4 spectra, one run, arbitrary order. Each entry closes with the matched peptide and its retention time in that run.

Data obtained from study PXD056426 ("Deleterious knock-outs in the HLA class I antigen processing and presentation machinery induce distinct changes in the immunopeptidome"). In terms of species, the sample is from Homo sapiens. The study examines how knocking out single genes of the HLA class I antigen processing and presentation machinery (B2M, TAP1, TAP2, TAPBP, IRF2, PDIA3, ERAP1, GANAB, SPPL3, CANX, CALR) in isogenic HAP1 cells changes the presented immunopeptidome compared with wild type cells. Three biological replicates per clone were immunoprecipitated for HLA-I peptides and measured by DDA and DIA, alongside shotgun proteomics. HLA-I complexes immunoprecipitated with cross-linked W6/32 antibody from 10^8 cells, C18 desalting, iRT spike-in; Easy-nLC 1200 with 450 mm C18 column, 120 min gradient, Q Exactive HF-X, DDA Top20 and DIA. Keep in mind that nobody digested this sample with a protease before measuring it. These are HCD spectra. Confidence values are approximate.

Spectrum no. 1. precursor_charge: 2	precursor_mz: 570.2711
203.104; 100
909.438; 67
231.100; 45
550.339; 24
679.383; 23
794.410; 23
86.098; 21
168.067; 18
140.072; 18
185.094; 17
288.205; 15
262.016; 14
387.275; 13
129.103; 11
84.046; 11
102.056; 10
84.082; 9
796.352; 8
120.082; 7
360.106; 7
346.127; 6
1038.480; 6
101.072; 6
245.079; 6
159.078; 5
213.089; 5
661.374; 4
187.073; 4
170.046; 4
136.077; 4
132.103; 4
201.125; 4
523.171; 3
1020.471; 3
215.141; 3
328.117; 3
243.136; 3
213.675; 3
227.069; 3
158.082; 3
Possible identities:
#1 TEDDEYVRL, 99%
Peak identities: 84.046 is imm(E-H2O), 86.098 is imm(L/I), 102.056 is imm(E), 132.103 is y1+, 136.077 is imm(Y), 203.104 is a2+, 213.089 is b2-H2O+, 227.069 is int ED-H2O, 231.100 is b2+, 245.079 is int ED, 288.205 is y2+, 328.117 is b3-H2O+, 346.127 is b3+, 360.106 is int EDD, 387.275 is y3+, 523.171 is int DDEY, 550.339 is y4+, 661.374 is y5-H2O+, 679.383 is y5+, 794.410 is y6+, 909.438 is y7+, 1020.471 is y8-H2O+, 1038.480 is y8+
Elution time: 63.3 minutes

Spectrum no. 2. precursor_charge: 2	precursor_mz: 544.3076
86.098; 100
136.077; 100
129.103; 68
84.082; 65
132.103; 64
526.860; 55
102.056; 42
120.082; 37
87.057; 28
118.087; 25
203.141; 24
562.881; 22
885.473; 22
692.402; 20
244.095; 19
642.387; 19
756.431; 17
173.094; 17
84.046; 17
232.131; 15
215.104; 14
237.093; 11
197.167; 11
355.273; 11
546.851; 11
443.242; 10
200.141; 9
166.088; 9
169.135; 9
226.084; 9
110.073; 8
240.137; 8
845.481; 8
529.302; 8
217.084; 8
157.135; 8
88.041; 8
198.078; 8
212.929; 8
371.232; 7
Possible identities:
#1 KELTGLNEAL, 99%
Peak identities: 84.046 is imm(E-H2O), 84.082 is imm(K-NH3), 86.098 is imm(L/I), 87.057 is imm(N), 102.056 is imm(E), 132.103 is y1+, 203.141 is y2+, 240.137 is b2-H2O+, 371.232 is b3+, 443.242 is b8++, 529.302 is b5+, 642.387 is b6+, 756.431 is b7+, 885.473 is b8+
Elution time: 67.1 minutes

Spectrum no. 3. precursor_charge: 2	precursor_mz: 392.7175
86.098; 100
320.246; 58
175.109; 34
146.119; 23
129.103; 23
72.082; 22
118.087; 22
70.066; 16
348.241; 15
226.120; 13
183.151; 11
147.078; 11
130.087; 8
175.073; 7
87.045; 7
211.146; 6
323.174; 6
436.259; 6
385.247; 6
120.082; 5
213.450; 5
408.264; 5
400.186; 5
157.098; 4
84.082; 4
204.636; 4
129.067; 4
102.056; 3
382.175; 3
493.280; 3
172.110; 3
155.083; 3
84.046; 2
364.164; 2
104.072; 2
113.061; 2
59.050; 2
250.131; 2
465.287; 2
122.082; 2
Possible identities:
#1 SSPGAPIGV, 99%
Peak identities: 70.066 is imm(P), 72.082 is imm(V), 86.098 is imm(L/I), 118.087 is y1+, 129.067 is int GA, 147.078 is a2+, 155.083 is int PG, 157.098 is y2-H2O+, 175.073 is b2+, 175.109 is y2+, 183.151 is int PI-CO, 211.146 is int PI, 226.120 is int PGA, 323.174 is int PGAP, 382.175 is b5-H2O+, 385.247 is y4+, 400.186 is b5+, 436.259 is int PGAPI, 493.280 is int PGAPIG
Elution time: 64.4 minutes

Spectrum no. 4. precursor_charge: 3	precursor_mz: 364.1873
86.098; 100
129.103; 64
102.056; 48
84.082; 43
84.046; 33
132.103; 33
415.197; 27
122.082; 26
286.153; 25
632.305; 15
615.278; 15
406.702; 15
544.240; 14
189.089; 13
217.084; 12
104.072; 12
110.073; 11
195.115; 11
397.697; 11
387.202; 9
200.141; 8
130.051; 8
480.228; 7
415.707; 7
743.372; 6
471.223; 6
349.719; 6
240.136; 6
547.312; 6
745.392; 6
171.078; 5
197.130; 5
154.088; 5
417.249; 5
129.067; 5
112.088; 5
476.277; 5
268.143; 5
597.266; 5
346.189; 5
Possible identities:
#1 REEEAKSEL, 99%
Peak identities: 84.046 is imm(E-H2O), 84.082 is imm(K-NH3), 86.098 is imm(L/I), 102.056 is imm(E), 112.088 is imm(R-NH3), 132.103 is y1+, 189.089 is int SE-CO, 200.141 is int AK, 217.084 is int SE, 268.143 is b2-H2O+, 286.153 is b2+, 387.202 is a3+, 406.702 is b7-H2O++, 415.197 is b3+, 415.707 is b7++, 471.223 is b8-H2O++, 476.277 is y4+, 480.228 is b8++, 544.240 is b4+, 547.312 is y5+, 597.266 is b5-H2O+, 615.278 is b5+, 743.372 is b6+
Elution time: 19.0 minutes